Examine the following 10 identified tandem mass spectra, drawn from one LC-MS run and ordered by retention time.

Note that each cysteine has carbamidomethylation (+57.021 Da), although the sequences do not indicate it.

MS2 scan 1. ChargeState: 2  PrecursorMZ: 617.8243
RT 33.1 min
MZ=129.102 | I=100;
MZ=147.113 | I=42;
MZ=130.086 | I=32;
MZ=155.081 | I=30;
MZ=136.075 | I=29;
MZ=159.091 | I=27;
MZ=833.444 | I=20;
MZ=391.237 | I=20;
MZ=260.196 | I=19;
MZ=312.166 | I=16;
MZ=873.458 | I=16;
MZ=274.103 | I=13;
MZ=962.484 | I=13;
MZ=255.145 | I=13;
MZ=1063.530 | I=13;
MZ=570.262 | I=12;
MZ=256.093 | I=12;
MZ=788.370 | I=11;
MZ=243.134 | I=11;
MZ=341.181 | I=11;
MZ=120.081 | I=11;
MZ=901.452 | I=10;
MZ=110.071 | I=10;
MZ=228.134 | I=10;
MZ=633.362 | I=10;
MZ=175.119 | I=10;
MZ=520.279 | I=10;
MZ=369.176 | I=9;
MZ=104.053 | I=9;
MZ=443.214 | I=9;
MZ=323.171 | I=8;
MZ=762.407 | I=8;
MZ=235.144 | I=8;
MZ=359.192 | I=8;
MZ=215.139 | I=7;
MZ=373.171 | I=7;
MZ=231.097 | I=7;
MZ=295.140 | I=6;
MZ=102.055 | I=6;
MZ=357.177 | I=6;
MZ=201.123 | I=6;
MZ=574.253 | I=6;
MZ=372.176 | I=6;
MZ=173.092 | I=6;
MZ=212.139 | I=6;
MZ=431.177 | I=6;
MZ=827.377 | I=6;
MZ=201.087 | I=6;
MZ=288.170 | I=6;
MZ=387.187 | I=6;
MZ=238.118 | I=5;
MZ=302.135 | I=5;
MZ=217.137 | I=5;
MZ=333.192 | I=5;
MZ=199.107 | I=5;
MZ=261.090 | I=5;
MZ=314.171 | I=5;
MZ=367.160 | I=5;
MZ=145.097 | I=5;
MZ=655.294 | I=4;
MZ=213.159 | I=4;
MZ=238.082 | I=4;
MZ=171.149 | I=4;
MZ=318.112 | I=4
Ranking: {"[+43.0058]-KTEAELEMLK": 0.99}
Calculated mass: 1233.6275 Da; Observed mass: 1233.634 Da
Identified fragments: 129.102 is y1-H2O+ | 147.113 is y1+ | 130.086 is y1-NH3+ | 833.444 is y7+ | 391.237 is y3+ | 260.196 is y2+ | 962.484 is y8+ | 255.145 is b2-H2O+ | 1063.530 is y9+ | 633.362 is y5+ | 520.279 is y4+ | 104.053 is imm. M | 443.214 is internal EAEL | 762.407 is y6+ | 102.055 is imm. E | 372.176 is internal ELE | 431.177 is internal TEAE | 827.377 is b7-NH3+ | 302.135 is internal TEA | 314.171 is internal AEL

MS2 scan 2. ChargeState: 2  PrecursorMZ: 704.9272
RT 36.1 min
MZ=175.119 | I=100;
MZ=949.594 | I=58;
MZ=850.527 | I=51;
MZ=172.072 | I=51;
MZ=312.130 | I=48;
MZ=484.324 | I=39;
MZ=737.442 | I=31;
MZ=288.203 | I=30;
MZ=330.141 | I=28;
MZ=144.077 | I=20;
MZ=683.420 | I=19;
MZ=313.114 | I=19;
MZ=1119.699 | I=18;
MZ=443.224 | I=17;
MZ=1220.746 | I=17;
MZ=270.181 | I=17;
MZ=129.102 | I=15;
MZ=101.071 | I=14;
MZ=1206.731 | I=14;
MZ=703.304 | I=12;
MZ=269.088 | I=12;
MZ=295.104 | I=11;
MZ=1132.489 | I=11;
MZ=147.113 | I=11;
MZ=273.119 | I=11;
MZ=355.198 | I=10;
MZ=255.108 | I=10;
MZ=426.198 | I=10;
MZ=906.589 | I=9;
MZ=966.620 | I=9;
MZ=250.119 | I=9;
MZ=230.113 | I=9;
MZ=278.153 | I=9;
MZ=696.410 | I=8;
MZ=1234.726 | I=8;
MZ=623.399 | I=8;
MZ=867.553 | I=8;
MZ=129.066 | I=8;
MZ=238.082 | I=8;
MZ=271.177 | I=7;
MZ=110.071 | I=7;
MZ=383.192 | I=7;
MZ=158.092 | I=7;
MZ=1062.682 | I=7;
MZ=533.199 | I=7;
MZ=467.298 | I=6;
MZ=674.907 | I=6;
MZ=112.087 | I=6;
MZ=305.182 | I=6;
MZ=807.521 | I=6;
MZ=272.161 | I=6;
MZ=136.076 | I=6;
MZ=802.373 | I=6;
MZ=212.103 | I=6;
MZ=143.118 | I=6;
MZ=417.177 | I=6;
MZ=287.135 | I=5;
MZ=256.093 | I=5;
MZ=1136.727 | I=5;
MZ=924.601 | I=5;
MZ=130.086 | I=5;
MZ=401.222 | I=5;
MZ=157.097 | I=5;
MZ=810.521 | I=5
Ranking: {"[+43.0058]-QTGIVLNRPVLR": 0.99}
Calculated mass: 1407.8310 Da; Observed mass: 1407.840 Da
Identified fragments: 175.119 is y1+ | 949.594 is y8-NH3+ | 850.527 is y7-NH3+ | 172.072 is b1+ | 312.130 is b3-H2O+ | 484.324 is y4+ | 737.442 is y6-NH3+ | 288.203 is y2+ | 330.141 is b3+ | 144.077 is a1+ | 313.114 is b3-NH3+ | 1119.699 is y10-NH3+ | 443.224 is b4+ | 1220.746 is y11-NH3+ | 270.181 is internal GIV | 101.071 is imm. Q | 1206.731 is a11+ | 273.119 is b2+ | 255.108 is b2-H2O+ | 426.198 is b4-NH3+ | 966.620 is y8+ | 696.410 is p-NH3++ | 1234.726 is b11+ | 623.399 is y5-NH3+ | 867.553 is y7+ | 271.177 is y2-NH3+ | 158.092 is y1-NH3+ | 1062.682 is y9-NH3+ | 467.298 is y4-NH3+ | 112.087 is imm. R-NH3 | 272.161 is internal TGI | 256.093 is b2-NH3+ | 1136.727 is y10+

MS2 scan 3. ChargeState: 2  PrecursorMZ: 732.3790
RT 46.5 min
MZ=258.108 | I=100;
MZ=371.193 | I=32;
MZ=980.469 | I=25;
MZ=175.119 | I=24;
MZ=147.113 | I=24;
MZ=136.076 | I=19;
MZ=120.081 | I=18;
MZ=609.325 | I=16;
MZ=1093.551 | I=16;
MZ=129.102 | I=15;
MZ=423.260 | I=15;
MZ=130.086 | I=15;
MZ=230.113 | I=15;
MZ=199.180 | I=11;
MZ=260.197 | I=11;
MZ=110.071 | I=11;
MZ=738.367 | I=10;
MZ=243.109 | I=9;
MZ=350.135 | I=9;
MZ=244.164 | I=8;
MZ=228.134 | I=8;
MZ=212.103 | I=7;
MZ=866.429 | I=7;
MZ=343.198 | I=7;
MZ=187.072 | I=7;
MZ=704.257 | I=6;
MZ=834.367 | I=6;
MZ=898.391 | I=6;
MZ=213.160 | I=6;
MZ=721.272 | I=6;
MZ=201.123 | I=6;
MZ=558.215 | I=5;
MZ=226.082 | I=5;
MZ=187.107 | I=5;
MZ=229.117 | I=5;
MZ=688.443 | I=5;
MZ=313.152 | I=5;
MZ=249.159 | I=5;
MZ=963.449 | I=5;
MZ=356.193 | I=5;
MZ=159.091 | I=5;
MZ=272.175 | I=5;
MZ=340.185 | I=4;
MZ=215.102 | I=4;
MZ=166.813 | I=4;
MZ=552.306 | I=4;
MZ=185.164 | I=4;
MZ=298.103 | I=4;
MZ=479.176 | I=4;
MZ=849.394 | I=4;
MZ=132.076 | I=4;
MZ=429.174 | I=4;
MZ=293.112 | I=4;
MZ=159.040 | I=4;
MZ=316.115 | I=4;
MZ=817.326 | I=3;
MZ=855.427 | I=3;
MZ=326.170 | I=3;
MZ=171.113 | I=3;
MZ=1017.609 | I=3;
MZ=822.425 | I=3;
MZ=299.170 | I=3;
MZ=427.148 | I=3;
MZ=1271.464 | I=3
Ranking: {"[+43.0058]-DVIINQEGEYIK": 0.99}
Calculated mass: 1462.7304 Da; Observed mass: 1462.743 Da
Identified fragments: 258.108 is b2+ | 371.193 is b3+ | 980.469 is y8+ | 147.113 is y1+ | 136.076 is imm. Y | 609.325 is y5+ | 1093.551 is y9+ | 129.102 is y1-H2O+ | 423.260 is y3+ | 130.086 is y1-NH3+ | 230.113 is a2+ | 260.197 is y2+ | 738.367 is y6+ | 243.109 is internal NQ | 350.135 is internal GEY | 228.134 is internal IN | 866.429 is y7+ | 343.198 is a3+ | 187.072 is internal EG | 213.160 is internal VI | 963.449 is y8-NH3+ | 356.193 is internal INQ | 552.306 is y4+ | 185.164 is internal VI-CO | 298.103 is internal EGE-H2O | 479.176 is internal EGEY | 849.394 is y7-NH3+ | 429.174 is internal NQEG | 293.112 is internal EY | 159.040 is b1+ | 316.115 is internal EGE | 855.427 is b7+

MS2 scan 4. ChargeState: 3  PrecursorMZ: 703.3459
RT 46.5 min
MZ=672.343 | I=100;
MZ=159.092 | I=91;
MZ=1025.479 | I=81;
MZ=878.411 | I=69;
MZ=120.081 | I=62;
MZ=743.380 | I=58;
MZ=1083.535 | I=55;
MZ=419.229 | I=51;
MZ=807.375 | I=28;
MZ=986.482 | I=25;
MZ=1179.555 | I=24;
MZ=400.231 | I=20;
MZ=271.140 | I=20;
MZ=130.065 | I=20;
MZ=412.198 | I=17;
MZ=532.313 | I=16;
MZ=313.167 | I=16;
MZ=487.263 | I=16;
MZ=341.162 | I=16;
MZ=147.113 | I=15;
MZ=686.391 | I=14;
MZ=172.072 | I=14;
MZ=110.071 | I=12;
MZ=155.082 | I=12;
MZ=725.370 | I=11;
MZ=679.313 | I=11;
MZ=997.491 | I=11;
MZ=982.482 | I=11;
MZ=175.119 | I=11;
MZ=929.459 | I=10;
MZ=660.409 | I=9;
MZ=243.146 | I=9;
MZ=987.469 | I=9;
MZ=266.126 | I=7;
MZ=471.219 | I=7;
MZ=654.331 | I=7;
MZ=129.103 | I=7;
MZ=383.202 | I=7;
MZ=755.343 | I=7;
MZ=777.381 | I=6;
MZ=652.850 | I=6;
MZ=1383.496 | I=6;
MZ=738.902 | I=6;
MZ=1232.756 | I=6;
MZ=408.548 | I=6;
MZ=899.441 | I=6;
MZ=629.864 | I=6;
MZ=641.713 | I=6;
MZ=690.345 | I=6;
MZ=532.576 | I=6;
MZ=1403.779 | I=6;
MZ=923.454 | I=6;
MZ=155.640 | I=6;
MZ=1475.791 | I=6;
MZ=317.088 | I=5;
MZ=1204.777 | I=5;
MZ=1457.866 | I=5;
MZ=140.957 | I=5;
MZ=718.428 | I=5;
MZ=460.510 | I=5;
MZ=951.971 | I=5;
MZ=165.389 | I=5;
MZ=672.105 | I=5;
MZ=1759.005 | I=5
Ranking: {"[+43.0058]-GAVEAAHQAFPGWAGQSPGAR": 0.99}
Calculated mass: 2106.9984 Da; Observed mass: 2107.016 Da
Identified fragments: 672.343 is y7+ | 159.092 is imm. W | 1025.479 is b10+ | 878.411 is b9+ | 120.081 is imm. F | 743.380 is y8+ | 1083.535 is y11+ | 807.375 is b8+ | 986.482 is y10+ | 1179.555 is b12+ | 400.231 is y4+ | 271.140 is b3+ | 412.198 is internal PGWA | 487.263 is y5+ | 341.162 is internal PGW | 172.072 is b2+ | 110.071 is imm. H | 155.082 is internal PG | 725.370 is y8-H2O+ | 679.313 is b7+ | 997.491 is a10+ | 175.119 is y1+ | 929.459 is y9+ | 243.146 is a3+ | 266.126 is internal HQ | 471.219 is b5+ | 654.331 is y7-H2O+ | 383.202 is y4-NH3+

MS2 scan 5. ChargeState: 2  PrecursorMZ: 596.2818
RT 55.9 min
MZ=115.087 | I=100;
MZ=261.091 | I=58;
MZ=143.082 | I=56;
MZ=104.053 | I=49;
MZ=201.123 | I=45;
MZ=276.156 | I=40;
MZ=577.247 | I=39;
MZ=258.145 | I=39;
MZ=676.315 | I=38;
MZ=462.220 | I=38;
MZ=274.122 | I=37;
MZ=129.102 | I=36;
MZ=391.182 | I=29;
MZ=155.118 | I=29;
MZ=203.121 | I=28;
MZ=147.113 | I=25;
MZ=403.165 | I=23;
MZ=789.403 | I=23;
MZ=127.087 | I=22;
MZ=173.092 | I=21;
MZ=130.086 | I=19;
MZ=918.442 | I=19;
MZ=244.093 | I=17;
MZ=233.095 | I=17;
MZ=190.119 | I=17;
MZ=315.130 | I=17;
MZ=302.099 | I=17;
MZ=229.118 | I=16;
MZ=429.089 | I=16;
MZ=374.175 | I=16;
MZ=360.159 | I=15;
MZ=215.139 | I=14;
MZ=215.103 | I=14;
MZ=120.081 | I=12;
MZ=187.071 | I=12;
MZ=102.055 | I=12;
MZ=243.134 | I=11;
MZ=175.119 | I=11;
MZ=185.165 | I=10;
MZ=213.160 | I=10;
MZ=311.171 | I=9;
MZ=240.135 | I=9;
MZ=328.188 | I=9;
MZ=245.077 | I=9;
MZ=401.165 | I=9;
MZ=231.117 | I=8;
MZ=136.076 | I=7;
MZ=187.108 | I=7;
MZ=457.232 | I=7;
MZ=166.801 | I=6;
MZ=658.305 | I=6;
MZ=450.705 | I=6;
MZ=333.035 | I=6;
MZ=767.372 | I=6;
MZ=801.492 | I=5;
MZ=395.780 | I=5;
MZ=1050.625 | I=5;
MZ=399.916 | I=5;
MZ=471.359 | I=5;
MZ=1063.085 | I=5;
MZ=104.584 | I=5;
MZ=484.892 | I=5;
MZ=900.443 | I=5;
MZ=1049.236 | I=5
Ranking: {"[+43.0058]-VMEIVDADEK": 0.99}
Calculated mass: 1190.5489 Da; Observed mass: 1190.549 Da
Identified fragments: 115.087 is a1+ | 261.091 is internal ME | 143.082 is b1+ | 104.053 is imm. M | 276.156 is y2+ | 577.247 is y5+ | 258.145 is y2-H2O+ | 676.315 is y6+ | 462.220 is y4+ | 274.122 is b2+ | 129.102 is y1-H2O+ | 391.182 is y3+ | 147.113 is y1+ | 403.165 is b3+ | 789.403 is y7+ | 130.086 is y1-NH3+ | 918.442 is y8+ | 233.095 is internal ME-CO | 302.099 is internal DAD | 374.175 is internal MEI | 215.139 is internal EI-CO | 215.103 is internal VD | 187.071 is internal DA | 102.055 is imm. E | 243.134 is internal EI | 185.165 is internal IV-CO | 213.160 is internal IV | 328.188 is internal IVD | 245.077 is internal DE | 401.165 is internal VDAD | 187.108 is internal VD-CO | 457.232 is internal EIVD | 658.305 is y6-H2O+

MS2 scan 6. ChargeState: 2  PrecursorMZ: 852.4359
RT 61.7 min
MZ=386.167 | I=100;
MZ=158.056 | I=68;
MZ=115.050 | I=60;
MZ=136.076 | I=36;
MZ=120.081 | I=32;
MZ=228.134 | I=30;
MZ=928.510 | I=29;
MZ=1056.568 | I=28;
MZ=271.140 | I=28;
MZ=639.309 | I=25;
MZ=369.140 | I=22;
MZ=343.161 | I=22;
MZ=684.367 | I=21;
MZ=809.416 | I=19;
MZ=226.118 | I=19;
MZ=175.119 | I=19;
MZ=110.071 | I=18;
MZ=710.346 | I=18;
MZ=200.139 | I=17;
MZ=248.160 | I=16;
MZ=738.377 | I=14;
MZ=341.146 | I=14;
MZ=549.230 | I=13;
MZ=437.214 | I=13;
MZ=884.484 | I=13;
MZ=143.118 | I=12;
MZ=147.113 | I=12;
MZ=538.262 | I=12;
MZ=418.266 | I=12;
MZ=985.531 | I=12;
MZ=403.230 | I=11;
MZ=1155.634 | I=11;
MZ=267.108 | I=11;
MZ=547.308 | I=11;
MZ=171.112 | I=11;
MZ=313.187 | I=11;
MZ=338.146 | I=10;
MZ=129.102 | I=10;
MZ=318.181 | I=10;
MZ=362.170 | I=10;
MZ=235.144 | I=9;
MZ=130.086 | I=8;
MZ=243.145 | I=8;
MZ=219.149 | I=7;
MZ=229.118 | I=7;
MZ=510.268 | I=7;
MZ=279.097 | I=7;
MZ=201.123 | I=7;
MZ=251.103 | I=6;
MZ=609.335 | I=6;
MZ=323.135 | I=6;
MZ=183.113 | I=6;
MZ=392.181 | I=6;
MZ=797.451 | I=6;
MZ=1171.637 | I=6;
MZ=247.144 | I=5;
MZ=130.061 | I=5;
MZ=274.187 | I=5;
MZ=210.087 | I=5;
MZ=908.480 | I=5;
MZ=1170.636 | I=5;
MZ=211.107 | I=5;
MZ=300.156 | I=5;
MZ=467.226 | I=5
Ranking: {"[+43.0058]-NLDYVATSIHEAVTK": 0.99}
Calculated mass: 1702.8526 Da; Observed mass: 1702.857 Da
Identified fragments: 386.167 is b3+ | 158.056 is b1+ | 136.076 is imm. Y | 1056.568 is y10+ | 271.140 is b2+ | 369.140 is b3-NH3+ | 684.367 is y6+ | 110.071 is imm. H | 248.160 is y2+ | 549.230 is b4+ | 437.214 is internal HEAV | 884.484 is y8+ | 143.118 is internal VA-CO | 147.113 is y1+ | 418.266 is y4+ | 985.531 is y9+ | 1155.634 is y11+ | 267.108 is internal HE | 547.308 is y5+ | 171.112 is internal VA | 338.146 is internal HEA | 129.102 is y1-H2O+ | 130.086 is y1-NH3+ | 243.145 is a2+ | 229.118 is internal LD | 279.097 is internal DY | 201.123 is internal SI | 251.103 is internal DY-CO | 183.113 is internal SI-H2O | 392.181 is internal LDY | 797.451 is y7+ | 130.061 is a1+ | 300.156 is internal EAV | 467.226 is internal SIHE

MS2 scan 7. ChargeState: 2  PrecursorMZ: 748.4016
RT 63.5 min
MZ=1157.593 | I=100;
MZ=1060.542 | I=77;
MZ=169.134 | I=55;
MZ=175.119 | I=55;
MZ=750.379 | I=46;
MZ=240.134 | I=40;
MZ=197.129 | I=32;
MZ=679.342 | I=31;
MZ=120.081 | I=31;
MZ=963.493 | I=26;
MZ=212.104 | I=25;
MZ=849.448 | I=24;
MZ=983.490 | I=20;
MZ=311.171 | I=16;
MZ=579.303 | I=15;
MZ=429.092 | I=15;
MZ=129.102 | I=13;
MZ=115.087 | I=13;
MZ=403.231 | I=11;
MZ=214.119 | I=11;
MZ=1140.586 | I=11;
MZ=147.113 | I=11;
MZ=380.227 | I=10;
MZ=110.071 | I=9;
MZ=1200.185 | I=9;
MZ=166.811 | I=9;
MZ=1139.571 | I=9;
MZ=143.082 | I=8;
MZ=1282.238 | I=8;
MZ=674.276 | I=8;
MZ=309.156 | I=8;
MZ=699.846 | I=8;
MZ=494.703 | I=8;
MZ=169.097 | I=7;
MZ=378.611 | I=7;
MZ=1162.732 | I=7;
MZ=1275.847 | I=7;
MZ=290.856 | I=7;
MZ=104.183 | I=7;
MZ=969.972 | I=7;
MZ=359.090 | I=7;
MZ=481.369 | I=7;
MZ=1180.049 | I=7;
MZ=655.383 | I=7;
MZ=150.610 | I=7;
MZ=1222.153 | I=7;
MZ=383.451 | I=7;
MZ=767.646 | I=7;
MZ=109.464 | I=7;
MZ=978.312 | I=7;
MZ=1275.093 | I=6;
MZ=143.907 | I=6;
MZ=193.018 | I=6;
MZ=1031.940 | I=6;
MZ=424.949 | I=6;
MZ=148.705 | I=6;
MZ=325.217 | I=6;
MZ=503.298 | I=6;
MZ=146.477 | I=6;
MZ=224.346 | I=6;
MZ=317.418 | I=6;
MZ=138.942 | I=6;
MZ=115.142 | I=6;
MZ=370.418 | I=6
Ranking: {"[+43.0058]-VPVPPNVAFELDR": 0.99}
Calculated mass: 1494.7831 Da; Observed mass: 1494.789 Da
Identified fragments: 1157.593 is y10+ | 1060.542 is y9+ | 169.134 is internal PV-CO | 175.119 is y1+ | 750.379 is y6+ | 240.134 is b2+ | 197.129 is internal PV | 679.342 is y5+ | 120.081 is imm. F | 963.493 is y8+ | 212.104 is internal PN | 849.448 is y7+ | 311.171 is internal PNV | 579.303 is y10++ | 115.087 is a1+ | 403.231 is y3+ | 214.119 is internal NV | 143.082 is b1+ | 309.156 is internal PPN

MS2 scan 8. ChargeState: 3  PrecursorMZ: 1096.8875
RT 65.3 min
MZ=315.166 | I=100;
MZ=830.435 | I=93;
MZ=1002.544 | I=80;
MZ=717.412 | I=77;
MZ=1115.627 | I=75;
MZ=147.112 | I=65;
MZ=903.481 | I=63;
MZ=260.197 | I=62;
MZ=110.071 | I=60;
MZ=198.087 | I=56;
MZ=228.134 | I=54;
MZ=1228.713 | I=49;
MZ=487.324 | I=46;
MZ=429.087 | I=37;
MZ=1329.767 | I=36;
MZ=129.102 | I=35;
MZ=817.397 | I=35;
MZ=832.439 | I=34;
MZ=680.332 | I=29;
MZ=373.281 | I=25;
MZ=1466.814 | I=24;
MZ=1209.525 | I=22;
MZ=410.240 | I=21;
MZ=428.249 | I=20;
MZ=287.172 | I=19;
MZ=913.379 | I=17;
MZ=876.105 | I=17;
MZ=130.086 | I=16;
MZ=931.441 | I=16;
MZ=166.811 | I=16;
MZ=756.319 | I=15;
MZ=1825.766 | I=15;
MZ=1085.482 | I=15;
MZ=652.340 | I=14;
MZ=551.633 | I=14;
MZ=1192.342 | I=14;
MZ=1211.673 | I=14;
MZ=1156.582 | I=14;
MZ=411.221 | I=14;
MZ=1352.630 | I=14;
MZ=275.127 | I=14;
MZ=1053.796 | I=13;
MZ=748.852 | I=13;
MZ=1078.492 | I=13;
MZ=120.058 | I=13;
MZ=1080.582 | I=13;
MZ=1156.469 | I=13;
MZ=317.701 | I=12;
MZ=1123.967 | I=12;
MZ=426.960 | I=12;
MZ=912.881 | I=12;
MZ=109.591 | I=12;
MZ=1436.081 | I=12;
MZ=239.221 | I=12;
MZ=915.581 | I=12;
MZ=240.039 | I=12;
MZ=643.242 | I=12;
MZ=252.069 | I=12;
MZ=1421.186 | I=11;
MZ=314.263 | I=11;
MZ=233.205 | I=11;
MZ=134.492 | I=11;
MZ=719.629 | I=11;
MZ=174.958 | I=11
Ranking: {"[+43.0058]-TAVIDHHNYDISDLGQHTLIVADTENLLK": 0.99}
Calculated mass: 3287.6422 Da; Observed mass: 3287.641 Da
Identified fragments: 315.166 is b3+ | 1002.544 is y9+ | 717.412 is y6+ | 1115.627 is y10+ | 147.112 is y1+ | 903.481 is y8+ | 260.197 is y2+ | 110.071 is imm. H | 198.087 is b2-H2O+ | 228.134 is internal NL | 1228.713 is y11+ | 487.324 is y4+ | 1329.767 is y12+ | 129.102 is y1-H2O+ | 817.397 is b7+ | 832.439 is y7+ | 680.332 is b6+ | 373.281 is y3+ | 1466.814 is y13+ | 1209.525 is b10+ | 410.240 is b4-H2O+ | 428.249 is b4+ | 287.172 is a3+ | 130.086 is y1-NH3+ | 931.441 is b8+ | 652.340 is a6+ | 275.127 is internal HH

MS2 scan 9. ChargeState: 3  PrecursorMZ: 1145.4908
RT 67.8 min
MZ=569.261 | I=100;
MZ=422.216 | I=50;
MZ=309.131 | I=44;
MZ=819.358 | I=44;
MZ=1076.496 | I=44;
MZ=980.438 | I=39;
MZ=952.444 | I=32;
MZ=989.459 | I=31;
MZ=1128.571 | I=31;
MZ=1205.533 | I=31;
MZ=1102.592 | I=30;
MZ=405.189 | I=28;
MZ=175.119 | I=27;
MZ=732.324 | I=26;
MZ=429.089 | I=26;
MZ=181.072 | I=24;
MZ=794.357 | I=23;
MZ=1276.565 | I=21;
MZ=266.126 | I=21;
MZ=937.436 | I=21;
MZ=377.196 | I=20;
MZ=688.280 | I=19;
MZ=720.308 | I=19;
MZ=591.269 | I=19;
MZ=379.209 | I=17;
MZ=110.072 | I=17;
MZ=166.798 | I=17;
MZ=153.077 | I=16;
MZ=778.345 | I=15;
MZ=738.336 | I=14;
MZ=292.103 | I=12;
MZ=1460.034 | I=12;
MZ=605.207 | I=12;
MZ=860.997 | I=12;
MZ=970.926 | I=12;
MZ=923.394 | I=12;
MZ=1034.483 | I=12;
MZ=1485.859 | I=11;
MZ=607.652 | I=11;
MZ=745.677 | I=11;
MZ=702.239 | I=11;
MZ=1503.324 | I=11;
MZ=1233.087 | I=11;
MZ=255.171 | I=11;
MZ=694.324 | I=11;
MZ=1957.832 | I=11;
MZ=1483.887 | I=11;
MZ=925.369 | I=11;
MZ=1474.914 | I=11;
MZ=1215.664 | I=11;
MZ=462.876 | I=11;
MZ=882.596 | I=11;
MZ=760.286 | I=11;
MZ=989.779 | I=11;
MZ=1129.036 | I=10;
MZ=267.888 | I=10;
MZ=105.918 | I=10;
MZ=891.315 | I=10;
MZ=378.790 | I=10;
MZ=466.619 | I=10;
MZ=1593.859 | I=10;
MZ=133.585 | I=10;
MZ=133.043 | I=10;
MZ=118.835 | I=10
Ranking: {"[+43.0058]-HQLWEGWPTSATDDSMCLAESGLSYPCHR": 0.90}
Calculated mass: 3433.4550 Da; Observed mass: 3433.451 Da
Identified fragments: 569.261 is y4+ | 422.216 is b3+ | 309.131 is b2+ | 819.358 is y6+ | 1076.496 is y9+ | 980.438 is b7+ | 952.444 is a7+ | 989.459 is y8+ | 1205.533 is y10+ | 405.189 is b3-NH3+ | 175.119 is y1+ | 732.324 is y5+ | 181.072 is b1+ | 794.357 is b6+ | 1276.565 is y11+ | 720.308 is b5-NH3+ | 591.269 is b4-NH3+ | 110.072 is imm. H | 153.077 is a1+ | 292.103 is b2-NH3+ | 133.043 is imm. C(cam)

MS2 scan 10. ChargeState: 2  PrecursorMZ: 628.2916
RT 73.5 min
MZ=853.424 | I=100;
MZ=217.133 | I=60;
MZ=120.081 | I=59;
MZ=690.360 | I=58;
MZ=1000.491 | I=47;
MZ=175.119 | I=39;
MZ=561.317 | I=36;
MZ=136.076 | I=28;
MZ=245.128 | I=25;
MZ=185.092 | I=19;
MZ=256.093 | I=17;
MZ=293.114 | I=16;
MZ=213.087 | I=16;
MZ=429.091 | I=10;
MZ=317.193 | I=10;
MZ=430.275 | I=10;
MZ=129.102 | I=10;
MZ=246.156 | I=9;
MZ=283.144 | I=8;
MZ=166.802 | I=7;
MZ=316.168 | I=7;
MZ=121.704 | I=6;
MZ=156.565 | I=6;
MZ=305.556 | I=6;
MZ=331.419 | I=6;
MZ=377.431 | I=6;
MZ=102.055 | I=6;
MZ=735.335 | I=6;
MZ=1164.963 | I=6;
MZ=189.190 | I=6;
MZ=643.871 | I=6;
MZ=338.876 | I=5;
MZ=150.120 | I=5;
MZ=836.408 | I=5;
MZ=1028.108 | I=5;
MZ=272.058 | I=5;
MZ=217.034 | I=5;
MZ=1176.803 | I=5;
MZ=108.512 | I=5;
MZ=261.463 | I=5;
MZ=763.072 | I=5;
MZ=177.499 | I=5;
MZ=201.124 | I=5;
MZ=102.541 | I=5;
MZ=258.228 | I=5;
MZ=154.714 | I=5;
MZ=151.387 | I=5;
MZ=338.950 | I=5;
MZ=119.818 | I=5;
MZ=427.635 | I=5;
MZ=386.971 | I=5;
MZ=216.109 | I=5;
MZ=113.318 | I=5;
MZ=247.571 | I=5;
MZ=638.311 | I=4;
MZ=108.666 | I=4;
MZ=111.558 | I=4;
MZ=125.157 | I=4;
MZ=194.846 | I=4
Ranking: {"[+43.0058]-DPFYEMLAAR": 0.99}
Calculated mass: 1254.5703 Da; Observed mass: 1254.569 Da
Identified fragments: 853.424 is y7+ | 217.133 is internal PF-CO | 120.081 is imm. F | 690.360 is y6+ | 1000.491 is y8+ | 175.119 is y1+ | 561.317 is y5+ | 136.076 is imm. Y | 245.128 is internal PF | 256.093 is b2+ | 293.114 is internal YE | 317.193 is y3+ | 430.275 is y4+ | 246.156 is y2+ | 316.168 is internal MLA | 102.055 is imm. E

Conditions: Sampled organism(s): Homo sapiens. Conditions of this sample: clinical group: histologically normal; time: adult; material: CD4+ T cells; extract: basic reversed-phase peptide fractionation; method: basic reversed-phase fractionation, LTQ Orbitrap Velos; fraction: 22. The enzyme used for digestion was trypsin. Dissociation method: HCD.